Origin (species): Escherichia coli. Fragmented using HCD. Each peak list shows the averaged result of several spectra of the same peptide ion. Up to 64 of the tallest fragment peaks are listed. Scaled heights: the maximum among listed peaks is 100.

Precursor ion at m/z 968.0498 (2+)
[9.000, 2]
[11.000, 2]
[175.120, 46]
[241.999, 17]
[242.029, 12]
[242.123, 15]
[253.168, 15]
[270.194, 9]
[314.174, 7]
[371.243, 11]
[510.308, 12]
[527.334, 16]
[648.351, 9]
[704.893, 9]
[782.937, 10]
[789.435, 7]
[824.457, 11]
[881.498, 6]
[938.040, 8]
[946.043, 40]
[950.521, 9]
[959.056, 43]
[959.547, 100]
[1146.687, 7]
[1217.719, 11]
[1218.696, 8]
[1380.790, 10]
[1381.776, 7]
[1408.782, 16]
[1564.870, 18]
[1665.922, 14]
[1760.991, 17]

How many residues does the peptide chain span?
17 amino acid residues.

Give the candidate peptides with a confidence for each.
{"IRTPSYAHLQQIPAAIR": "99%"}

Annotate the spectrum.
175.120,y1
253.168,b2-NH3
270.194,b2
371.243,b3
510.308,y5-NH3
527.334,y5
648.351,b11++
704.893,b12++
782.937,y14++
789.435,b7
824.457,b15++
959.056,p-H2O++
959.547,p-NH3++
1146.687,y10
1217.719,y11
1380.790,y12
1381.776,y12 M+1
1408.782,b12
1564.870,y14
1665.922,y15
1760.991,b16